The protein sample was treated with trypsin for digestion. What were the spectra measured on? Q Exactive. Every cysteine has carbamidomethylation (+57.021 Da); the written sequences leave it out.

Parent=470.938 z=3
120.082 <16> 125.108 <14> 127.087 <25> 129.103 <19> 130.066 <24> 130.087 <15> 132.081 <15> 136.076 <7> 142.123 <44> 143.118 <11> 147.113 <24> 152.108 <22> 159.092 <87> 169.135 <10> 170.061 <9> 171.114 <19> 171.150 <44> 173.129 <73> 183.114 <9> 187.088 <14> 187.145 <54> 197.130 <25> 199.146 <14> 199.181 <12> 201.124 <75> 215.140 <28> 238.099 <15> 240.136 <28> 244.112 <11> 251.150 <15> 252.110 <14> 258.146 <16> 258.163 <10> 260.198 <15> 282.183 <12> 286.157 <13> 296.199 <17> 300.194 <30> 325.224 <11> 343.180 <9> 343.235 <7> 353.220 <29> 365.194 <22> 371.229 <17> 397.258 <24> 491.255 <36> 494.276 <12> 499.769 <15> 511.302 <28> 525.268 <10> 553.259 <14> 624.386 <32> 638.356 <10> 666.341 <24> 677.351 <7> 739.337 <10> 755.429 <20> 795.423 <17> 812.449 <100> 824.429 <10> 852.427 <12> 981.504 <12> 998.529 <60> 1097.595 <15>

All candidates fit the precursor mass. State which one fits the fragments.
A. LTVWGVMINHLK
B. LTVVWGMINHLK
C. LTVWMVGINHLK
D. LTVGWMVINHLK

Choice B (LTVVWGMINHLK). b and y ions that find a matching peak: 8 for A, 11 for B, 7 for C and 8 for D.

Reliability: very high, 99%
Fragment annotation:
y1 +K: 147.113
y2 +L: 260.198
y3 +H: 397.258
y4 +N: 511.302
y5 +I: 624.386
y6 +M: 755.429
y7 +G: 812.449
y8 +W: 998.529
y8 2+: 499.769
y9 +V: 1097.595
b2 +LT: 215.140
y1-H2O: 129.103
y1-NH3: 130.087
y4-NH3: 494.276
y7-NH3: 795.423
y8-NH3: 981.504
y8-NH3 2+: 491.255
b2-H2O: 197.130
b3-H2O: 296.199
a2: 187.145
internal-VV-CO: 171.150
internal-TV-CO: 173.129
internal-TV-H2O: 183.114
internal-VV: 199.146
internal-TV: 201.124
internal-HL: 251.150
internal-NH: 252.110
internal-VW-CO: 258.163
internal-TVV-H2O: 282.183
internal-VW: 286.157
internal-TVV: 300.194
internal-VWG: 343.180
internal-INH: 365.194
immonium W: 159.092